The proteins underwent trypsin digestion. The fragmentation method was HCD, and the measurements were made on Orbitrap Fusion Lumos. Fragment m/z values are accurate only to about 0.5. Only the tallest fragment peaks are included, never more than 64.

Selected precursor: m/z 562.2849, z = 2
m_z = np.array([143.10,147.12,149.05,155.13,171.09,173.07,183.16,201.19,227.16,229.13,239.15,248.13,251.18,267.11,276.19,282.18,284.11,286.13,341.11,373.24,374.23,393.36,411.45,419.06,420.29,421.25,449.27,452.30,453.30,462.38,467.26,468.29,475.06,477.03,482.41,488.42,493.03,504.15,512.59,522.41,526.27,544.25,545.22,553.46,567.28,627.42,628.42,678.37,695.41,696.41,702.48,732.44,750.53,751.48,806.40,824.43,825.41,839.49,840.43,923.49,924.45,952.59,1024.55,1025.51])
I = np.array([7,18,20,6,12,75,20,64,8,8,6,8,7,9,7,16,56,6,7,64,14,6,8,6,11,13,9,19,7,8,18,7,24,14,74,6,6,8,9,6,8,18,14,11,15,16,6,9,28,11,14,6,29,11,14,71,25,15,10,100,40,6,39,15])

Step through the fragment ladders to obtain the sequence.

Neutral precursor mass: 1122.555 Da, from m/z 562.2849 at charge 2+.

y series, reading in from the C-terminus, initial value water plus a proton (19.018):
y1 147.12: +128.10 = K/Q
y2 248.13: +101.01 = T
y4 452.30: +204.17 = a gap that fits C + T, or F + G, or G + M(+15.99) (order open)
y5 567.28: +114.98 = D
y6 695.41: +128.13 = K/Q
y7 824.43: +129.02 = E
y8 923.49: +99.06 = V
y9 1024.55: +101.06 = T
Delta (MH+ - last y): 99.01 = V

The steps fix VTVE(K/Q)D[gap 204.17]T(K/Q), where a mass stands for residues that they leave open.

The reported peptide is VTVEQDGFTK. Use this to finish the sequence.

204.17 = GF (calculated 204.090)
The whole peptide comes to 1122.556 Da, against 1122.555 measured.

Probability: 99%
Marked peaks:
147.12 y1
248.13 y2
452.30 y4
567.28 y5
284.11 y5²⁺
695.41 y6
824.43 y7
923.49 y8
462.38 y8²⁺
1024.55 y9
201.19 b2
678.37 y6-NH3
806.40 y7-H2O
183.16 b2-H2O
282.18 b3-H2O
173.07 a2
553.46 precursor-H2O²⁺
453.30 y4 iso1
696.41 y6 iso1
825.41 y7 iso1
924.45 y8 iso1
1025.51 y9 iso1